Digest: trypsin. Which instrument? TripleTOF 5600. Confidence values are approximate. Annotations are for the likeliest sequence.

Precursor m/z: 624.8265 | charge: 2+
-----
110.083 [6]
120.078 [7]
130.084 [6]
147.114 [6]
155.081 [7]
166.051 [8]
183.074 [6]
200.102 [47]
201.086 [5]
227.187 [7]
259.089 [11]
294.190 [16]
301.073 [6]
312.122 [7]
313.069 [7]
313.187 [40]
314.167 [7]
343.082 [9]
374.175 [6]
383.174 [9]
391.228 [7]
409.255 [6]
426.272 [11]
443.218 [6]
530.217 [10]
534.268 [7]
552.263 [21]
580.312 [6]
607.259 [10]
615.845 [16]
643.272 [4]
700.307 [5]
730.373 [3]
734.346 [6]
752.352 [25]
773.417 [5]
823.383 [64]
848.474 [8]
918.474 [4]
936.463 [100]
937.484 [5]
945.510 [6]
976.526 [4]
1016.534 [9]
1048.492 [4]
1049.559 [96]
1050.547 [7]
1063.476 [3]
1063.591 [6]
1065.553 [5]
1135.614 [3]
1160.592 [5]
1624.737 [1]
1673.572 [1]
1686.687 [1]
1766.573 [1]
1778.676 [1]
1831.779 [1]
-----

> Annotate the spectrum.
ion	m/z
F immonium	120.078
y(1)-NH3	130.084
y(1)	147.114
b(2)-NH3	183.074
b(2)	200.102
int(AE)	201.086
b(3)	313.187
b(4)	426.272
y(4)	552.263
y(10)-H2O++	580.312
y(6)-H2O	734.346
y(6)	752.352
y(7)	823.383
y(8)-H2O	918.474
y(8)	936.463
y(9)	1049.559
y(10)-NH3	1160.592

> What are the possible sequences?
AQIIAEAEEFK
Match confidence: 0.98

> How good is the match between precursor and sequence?
From the calculated m/z, 624.8272, an error of -1.1 ppm follows.